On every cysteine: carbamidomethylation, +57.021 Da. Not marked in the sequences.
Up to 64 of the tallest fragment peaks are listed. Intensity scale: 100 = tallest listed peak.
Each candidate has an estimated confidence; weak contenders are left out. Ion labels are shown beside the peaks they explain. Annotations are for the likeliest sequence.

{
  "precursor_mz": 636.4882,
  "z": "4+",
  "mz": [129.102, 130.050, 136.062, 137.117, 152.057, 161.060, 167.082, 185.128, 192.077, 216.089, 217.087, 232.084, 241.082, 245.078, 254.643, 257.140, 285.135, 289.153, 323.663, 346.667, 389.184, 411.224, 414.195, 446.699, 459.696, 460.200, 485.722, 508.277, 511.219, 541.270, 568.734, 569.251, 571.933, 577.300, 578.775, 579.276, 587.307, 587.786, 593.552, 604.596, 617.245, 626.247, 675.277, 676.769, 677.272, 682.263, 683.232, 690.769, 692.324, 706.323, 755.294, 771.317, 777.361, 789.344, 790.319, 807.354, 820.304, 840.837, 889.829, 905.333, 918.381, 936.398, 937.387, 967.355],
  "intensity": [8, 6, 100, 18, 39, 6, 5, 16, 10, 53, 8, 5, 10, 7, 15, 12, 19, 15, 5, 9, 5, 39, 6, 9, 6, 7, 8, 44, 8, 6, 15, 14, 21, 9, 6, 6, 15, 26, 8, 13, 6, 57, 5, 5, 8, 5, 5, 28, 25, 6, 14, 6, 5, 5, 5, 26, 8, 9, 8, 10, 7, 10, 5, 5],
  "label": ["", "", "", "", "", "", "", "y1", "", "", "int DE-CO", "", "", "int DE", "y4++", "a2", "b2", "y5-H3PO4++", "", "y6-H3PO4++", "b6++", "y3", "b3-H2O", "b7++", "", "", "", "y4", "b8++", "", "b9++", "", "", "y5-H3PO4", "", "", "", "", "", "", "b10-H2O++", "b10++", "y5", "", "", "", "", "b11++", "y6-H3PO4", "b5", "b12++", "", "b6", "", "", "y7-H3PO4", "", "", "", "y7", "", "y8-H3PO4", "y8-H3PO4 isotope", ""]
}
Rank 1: HFFHHADEDDEEEDDS[Phospho]PPER[Label:13C(6)15N(4)]
P(correct): 0.99
Calculated mass: 2541.9222 Da | Protein: Inositol hexakisphosphate and diphosphoinositol-pentakisphosphate kinase 2 (PPIP5K2, O43314) | Precursor neutral mass: 2541.924 Da | Order taken from the database: H1-F2, F3-H5, P18-E19

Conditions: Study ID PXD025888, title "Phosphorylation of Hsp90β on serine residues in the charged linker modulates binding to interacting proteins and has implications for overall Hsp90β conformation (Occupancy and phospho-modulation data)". Sample origin: Homo sapiens. Recorded on Orbitrap Fusion.